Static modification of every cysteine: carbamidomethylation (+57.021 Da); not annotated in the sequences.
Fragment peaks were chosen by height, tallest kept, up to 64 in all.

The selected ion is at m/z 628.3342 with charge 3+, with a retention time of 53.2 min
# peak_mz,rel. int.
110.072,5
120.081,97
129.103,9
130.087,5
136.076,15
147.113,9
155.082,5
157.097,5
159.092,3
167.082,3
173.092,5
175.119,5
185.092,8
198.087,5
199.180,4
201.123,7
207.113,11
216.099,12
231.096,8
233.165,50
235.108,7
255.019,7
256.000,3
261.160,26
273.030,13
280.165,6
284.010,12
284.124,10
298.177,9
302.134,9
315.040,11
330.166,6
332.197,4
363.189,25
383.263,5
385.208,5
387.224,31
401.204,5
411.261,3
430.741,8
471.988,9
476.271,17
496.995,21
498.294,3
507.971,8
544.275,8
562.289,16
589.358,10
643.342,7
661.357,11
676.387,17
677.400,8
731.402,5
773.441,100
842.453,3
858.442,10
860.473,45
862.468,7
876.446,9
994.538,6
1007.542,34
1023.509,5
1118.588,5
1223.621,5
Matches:
1. FLATEVSQFSPSLISEK	confident, 99%
Modified residues: none
Mass error: +4.4 ppm
Explained intensity: 81%
Backbone bonds with an ion: 12 of 16
Source protein: Metal transporter CNNM4 (CNNM4, Q6P4Q7)
Position in protein: 557-573
Species: Homo sapiens
Observed mass: 1881.981 Da
Stretches of unproven order: F1-L2, T4-E5, S7-Q8, S15-E16
Ions assigned: 120.08: imm. F | 129.10: y1-H2O | 130.09: y1-NH3 | 147.11: y1 | 157.10: int SP-CO | 167.08: int SP-H2O | 173.09: y3-H2O^2+ | 185.09: int SP | 198.09: int SQ-H2O | 201.12: int SL | 207.11: int FS-CO | 216.10: int SQ | 231.10: int TE | 233.17: a2 | 235.11: int FS | 261.16: b2 | 280.17: int PSL-H2O | 284.12: int ATE-H2O | 298.18: int PSL | 302.13: int ATE | 330.17: int TEV | 332.20: b3 | 363.19: y3 | 385.21: int SPSL | 387.22: y7^2+ | 401.20: int ATEV | 411.26: int PSLI | 430.74: y8^2+ | 476.27: y4 | 498.29: int PSLIS | 544.28: b5-H2O | 562.29: b5 | 589.36: y5 | 643.34: b6-H2O | 661.36: b6 | 676.39: y6 | 773.44: y7 | 858.44: b8-H2O | 860.47: y8 | 876.45: b8 | 1007.54: y9 | 1023.51: b9

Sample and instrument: Species: Homo sapiens. Cleavage enzyme: trypsin. MS/MS fragmentation: HCD.